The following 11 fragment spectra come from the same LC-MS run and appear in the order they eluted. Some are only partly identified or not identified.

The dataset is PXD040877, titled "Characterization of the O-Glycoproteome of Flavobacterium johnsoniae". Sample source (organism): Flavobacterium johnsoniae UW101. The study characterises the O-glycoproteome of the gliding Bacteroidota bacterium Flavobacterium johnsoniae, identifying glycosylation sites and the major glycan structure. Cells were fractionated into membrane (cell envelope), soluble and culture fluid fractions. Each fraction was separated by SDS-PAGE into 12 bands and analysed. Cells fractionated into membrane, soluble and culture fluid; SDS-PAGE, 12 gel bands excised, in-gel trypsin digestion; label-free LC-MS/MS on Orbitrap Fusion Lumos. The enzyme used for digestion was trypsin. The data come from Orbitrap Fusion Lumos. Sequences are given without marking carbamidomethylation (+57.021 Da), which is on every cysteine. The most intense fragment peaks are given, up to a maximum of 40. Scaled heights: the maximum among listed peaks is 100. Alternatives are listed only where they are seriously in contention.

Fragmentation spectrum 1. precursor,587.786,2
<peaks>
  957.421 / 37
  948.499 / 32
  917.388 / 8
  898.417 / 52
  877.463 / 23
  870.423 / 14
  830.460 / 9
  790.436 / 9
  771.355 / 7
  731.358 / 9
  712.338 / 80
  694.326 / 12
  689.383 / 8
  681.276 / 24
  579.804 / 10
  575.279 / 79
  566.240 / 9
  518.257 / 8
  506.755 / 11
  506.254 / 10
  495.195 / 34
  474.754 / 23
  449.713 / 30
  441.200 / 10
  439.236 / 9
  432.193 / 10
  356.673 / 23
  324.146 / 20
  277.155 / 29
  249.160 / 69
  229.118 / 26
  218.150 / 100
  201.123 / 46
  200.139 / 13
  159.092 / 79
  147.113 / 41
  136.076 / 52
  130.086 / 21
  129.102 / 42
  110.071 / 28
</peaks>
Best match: YLWHGNADAK
ID confidence: secure
Specificity: one end was not made by the enzyme
Matched peaks:
y(2)+	218.150
y(7)+	712.338
y(6)+	575.279
W immonium	159.092
a(2)+	249.160
Y immonium	136.076
y(8)+	898.417
y(2)-NH3+	201.123
y(1)-H2O+	129.102
y(1)+	147.113
b(8)+	957.421
y(8)++	449.713
b(2)+	277.155
H immonium	110.071
y(7)++	356.673
y(1)-NH3+	130.086
internal WH	324.146
y(2)-H2O+	200.139
y(7)-H2O+	694.326
y(9)++ isotope	506.755
y(9)++	506.254
y(8)-NH3++	441.200
y(5)+	518.257
b(6)+	771.355

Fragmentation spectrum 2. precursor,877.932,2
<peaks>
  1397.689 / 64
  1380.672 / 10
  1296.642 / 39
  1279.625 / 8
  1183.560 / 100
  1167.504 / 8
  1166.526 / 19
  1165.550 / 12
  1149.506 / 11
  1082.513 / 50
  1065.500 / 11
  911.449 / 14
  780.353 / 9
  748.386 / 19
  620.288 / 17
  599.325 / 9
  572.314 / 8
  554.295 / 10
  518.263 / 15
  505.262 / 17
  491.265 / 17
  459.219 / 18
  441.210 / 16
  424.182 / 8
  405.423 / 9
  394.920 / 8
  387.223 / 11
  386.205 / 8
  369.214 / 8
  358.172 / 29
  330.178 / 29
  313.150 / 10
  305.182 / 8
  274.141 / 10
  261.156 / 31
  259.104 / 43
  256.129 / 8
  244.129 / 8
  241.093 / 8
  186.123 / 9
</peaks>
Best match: GSNVTITGNYKDTE(me)NK
ID confidence: probable
Matched peaks:
y(10)+	1183.560
y(12)+	1397.689
y(9)+	1082.513
b(3)+	259.104
y(11)+	1296.642
y(2)+	261.156
a(4)+	330.178
b(4)+	358.172
y(10)-NH3+	1166.526
y(6)+	748.386
b(5)+	459.219
y(4)+	505.262
y(5)+	620.288
b(5)-H2O+	441.210
y(7)+	911.449
y(10)-H2O+	1165.550
b(6)-H2O+	554.295
y(12)-NH3+	1380.672
b(3)-H2O+	241.093
y(11)-NH3+	1279.625
y(2)-NH3+	244.129
y(3)-H2O+	386.205

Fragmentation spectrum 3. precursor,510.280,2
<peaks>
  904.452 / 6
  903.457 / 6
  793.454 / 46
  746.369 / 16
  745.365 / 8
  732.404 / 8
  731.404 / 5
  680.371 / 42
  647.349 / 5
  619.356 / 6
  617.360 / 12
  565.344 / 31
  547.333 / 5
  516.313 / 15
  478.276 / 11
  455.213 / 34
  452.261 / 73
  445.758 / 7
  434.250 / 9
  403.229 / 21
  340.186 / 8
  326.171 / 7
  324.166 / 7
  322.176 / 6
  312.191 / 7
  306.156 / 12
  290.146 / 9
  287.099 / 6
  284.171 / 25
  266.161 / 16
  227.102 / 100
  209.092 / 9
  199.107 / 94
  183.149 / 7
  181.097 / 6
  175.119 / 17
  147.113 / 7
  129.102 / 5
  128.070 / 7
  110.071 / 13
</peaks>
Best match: (+26)-EALDIPAHK
ID confidence: favoured
Matched peaks:
b(2)+	227.102
a(2)+	199.107
y(4)+	452.261
y(7)+	793.454
y(6)+	680.371
b(4)+	455.213
y(5)+	565.344
y(2)+	284.171
y(2)-H2O+	266.161
H immonium	110.071
internal PAH	306.156
b(2)-H2O+	209.092
y(4)-H2O+	434.250
b(3)+	340.186
y(1)+	147.113
a(1)+	128.070
internal DIP	326.171
a(3)+	312.191
b(3)-H2O+	322.176
y(1)-H2O+	129.102

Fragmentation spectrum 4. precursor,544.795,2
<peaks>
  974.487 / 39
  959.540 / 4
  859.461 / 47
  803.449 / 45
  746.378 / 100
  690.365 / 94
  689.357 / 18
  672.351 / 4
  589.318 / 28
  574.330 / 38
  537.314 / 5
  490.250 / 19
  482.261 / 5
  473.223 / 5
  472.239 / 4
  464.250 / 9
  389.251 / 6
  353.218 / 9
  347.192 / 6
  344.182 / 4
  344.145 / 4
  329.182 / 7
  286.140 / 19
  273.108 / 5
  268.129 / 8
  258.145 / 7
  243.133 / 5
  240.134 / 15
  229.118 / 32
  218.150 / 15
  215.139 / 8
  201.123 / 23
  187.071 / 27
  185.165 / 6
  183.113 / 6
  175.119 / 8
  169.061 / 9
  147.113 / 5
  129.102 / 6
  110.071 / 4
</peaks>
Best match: EGVITVE(me)EAK
ID confidence: probable
Matched peaks:
y(6)+	690.365
y(7)+	803.449
y(5)+	589.318
b(2)+	187.071
y(2)-NH3+	201.123
b(3)+	286.140
y(4)+	490.250
y(2)+	218.150
b(2)-H2O+	169.061
internal IT	215.139
b(3)-H2O+	268.129
a(3)+	258.145
y(3)-H2O+	329.182
y(1)-H2O+	129.102
y(3)+	347.192
internal VE(me)	243.133
y(1)+	147.113
y(4)-NH3+	473.223
internal E(me)E	273.108
b(5)-H2O+	482.261
y(9)+	959.540
internal TVE(me)	344.182
y(6)-H2O+	672.351
y(4)-H2O+	472.239
internal E(me)EA	344.145

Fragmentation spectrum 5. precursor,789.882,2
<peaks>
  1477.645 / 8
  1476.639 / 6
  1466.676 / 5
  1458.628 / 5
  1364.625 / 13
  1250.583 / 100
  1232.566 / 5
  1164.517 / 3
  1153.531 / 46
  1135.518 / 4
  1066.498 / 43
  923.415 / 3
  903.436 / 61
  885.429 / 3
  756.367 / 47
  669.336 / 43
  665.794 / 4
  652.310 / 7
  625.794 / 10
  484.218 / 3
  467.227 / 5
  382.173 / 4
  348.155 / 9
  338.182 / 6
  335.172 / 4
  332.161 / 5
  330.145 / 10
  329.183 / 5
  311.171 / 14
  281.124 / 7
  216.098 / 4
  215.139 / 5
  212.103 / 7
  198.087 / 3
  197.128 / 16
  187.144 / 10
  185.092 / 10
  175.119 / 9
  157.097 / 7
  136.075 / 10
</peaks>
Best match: ITNPSYFSPAYYR
ID confidence: secure
Specificity: one end was not made by the enzyme
Matched peaks:
y(10)+	1250.583
y(7)+	903.436
y(6)+	756.367
y(9)+	1153.531
y(5)+	669.336
y(8)+	1066.498
b(2)-H2O+	197.128
b(3)-H2O+	311.171
y(11)+	1364.625
y(10)++	625.794
a(2)+	187.144
internal PS	185.092
Y immonium	136.075
internal PSY-H2O	330.145
internal PSY	348.155
y(1)+	175.119
internal NP	212.103
internal PS-CO	157.097
y(5)-NH3+	652.310
y(2)+	338.182
y(10)-H2O+	1232.566
internal FSP	332.161
b(3)+	329.183
b(2)+	215.139
internal TN	216.098
y(9)-H2O+	1135.518
y(7)-H2O+	885.429
internal TN-H2O	198.087
y(3)-NH3+	484.218

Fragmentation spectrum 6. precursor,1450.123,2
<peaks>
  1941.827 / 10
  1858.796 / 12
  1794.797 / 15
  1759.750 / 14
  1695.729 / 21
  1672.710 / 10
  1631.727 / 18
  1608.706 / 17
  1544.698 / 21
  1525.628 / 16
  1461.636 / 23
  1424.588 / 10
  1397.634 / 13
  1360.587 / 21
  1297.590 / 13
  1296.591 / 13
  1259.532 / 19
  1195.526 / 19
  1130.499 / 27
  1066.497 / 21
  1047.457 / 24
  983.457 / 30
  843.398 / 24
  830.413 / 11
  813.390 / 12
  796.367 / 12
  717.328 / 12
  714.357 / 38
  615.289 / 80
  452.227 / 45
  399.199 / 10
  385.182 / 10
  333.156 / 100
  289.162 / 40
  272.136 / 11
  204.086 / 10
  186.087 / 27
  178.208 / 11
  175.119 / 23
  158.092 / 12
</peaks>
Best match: NAFVGNNIM(ox)YSFTTEM(diox)GMEVYYNR
ID confidence: favoured
Other possibilities: NAFVGNNIM(ox)YSFTTEMGM(diox)EVYYNR, outside chance
The site of the modification is ambiguous.
Matched peaks under the best match:
b(3)+	333.156
y(4)+	615.289
y(3)+	452.227
y(2)+	289.162
y(5)+	714.357
b(2)+	186.087
y(6)+	843.398
y(1)+	175.119
y(12)+	1525.628
y(14)+	1759.750
a(2)+	158.092
b(7)+	717.328
b(8)-NH3+	813.390
y(2)-NH3+	272.136
b(8)+	830.413
y(11)+	1424.588
internal VGNN	385.182
internal GNNI	399.199
y(13)+	1672.710

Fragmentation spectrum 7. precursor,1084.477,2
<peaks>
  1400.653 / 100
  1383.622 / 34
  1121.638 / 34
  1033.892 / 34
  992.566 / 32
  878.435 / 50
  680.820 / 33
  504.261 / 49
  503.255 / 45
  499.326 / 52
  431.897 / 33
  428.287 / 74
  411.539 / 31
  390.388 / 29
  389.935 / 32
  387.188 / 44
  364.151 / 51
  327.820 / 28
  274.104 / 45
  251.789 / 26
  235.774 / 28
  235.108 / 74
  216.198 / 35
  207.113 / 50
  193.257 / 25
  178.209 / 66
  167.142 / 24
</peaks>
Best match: AYEAACTPDFYLFDNQNK picked at isotope +1
ID confidence: probable
Matched peaks:
y(11)+	1400.653
b(2)+	235.108
b(3)+	364.151
y(7)+	878.435
a(2)+	207.113
y(4)+ isotope	504.261
y(4)+	503.255
y(11)-NH3+	1383.622

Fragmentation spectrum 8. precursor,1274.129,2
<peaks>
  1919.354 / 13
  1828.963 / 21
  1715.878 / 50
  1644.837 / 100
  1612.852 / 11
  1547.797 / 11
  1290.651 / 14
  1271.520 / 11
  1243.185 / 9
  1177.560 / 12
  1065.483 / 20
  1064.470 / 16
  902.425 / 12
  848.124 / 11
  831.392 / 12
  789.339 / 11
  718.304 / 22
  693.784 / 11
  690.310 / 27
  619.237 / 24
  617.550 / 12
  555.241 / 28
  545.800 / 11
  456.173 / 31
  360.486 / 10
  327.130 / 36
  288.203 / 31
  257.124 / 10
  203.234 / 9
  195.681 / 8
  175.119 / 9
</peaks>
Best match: YPNDEVIAPGTVIISAAGNCTDIR picked at isotope +1
ID confidence: probable
Matched peaks:
y(16)+	1644.837
y(17)+	1715.878
internal PND	327.130
internal PNDE	456.173
y(2)+	288.203
internal PNDEV	555.241
a(6)+	690.310
b(5)+	619.237
b(6)+	718.304
y(18)+	1828.963
y(10)+	1064.470
y(12)+	1290.651
y(11)+	1177.560
b(8)+	902.425
b(7)+	831.392
y(15)+	1547.797
y(1)+	175.119

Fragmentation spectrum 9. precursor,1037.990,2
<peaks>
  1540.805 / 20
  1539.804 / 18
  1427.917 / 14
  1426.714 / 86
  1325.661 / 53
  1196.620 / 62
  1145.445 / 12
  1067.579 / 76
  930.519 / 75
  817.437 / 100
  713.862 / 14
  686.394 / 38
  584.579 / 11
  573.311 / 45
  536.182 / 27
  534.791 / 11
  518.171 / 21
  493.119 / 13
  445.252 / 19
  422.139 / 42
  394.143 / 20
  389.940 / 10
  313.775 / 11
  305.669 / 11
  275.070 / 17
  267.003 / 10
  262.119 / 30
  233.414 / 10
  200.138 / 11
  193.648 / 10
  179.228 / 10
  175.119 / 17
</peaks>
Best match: (fo)-MDFNLTEEHLMIQQAAR
ID confidence: favoured
Matched peaks:
y(7)+	817.437
y(12)+	1426.714
y(9)+	1067.579
y(8)+	930.519
y(10)+	1196.620
y(11)+	1325.661
y(5)+	573.311
b(3)+	422.139
y(6)+	686.394
internal FN	262.119
b(4)+	536.182
b(4)-H2O+	518.171
y(13)+ isotope	1540.805
a(3)+	394.143
y(4)+	445.252
y(13)+	1539.804
b(2)+	275.070
y(1)+	175.119
y(12)++	713.862

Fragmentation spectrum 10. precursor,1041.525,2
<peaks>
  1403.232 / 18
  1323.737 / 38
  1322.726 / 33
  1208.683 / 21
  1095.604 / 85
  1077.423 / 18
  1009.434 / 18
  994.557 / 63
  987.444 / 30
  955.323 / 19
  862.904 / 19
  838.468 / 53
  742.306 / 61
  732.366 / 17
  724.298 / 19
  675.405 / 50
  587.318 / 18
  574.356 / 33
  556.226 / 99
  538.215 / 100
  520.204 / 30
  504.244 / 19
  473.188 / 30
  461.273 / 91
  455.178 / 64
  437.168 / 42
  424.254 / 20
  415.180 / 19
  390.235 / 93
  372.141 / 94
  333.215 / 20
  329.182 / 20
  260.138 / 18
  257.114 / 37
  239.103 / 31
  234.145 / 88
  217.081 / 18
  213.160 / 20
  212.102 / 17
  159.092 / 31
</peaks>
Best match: (ac)-VDDTTWNLTGVYTIAGVSK
ID confidence: probable
Matched peaks:
b(5)-H2O+	556.226
b(3)+	372.141
y(4)+	390.235
y(5)+	461.273
y(2)+	234.145
y(11)+	1095.604
b(4)-H2O+	455.178
y(10)+	994.557
b(6)-H2O+	742.306
y(8)+	838.468
y(7)+	675.405
y(13)+ isotope	1323.737
b(2)+	257.114
y(13)+	1322.726
y(6)+	574.356
b(2)-H2O+	239.103
W immonium	159.092
b(8)+	987.444
b(4)+	473.188
y(12)+	1208.683
internal NLT	329.182
y(3)+	333.215
internal DT	217.081

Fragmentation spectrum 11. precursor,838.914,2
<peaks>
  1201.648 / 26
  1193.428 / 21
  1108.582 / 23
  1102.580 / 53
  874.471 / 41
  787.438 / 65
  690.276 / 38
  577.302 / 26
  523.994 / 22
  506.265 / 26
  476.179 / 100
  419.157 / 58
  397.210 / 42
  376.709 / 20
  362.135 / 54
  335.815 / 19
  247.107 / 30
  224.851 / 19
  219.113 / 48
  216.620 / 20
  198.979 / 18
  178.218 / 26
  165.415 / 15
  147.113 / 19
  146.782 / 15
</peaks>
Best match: (+26)-YGDGGVDLSPIADLMK
ID confidence: probable
Matched peaks:
b(5)+	476.179
y(7)+	787.438
b(4)+	419.157
b(3)+	362.135
y(10)+	1102.580
a(2)+	219.113
internal PIAD	397.210
y(8)+	874.471
b(7)+	690.276
b(2)+	247.107
y(11)+	1201.648
y(4)+	506.265
y(5)+	577.302
y(1)+	147.113